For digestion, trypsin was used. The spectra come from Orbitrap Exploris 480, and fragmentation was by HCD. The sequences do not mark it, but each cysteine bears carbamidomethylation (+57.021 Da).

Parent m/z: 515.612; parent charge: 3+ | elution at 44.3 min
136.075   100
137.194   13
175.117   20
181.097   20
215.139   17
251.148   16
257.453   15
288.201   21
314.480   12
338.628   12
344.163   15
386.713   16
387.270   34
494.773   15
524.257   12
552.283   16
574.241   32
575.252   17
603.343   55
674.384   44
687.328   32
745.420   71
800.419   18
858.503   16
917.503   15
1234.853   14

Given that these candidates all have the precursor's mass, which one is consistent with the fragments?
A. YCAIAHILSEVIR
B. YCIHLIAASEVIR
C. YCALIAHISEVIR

B, YCIHLIAASEVIR. Matched b and y ions stand at 4 for A, 11 for B and 4 for C.

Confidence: 99%
Peak assignments: 136.075 [immonium Y], 175.117 [y1], 251.148 [int. IH], 288.201 [y2], 344.163 [b5++], 387.270 [y3], 574.241 [b4], 603.343 [y5], 674.384 [y6], 687.328 [b5], 745.420 [y7], 800.419 [b6], 858.503 [y8]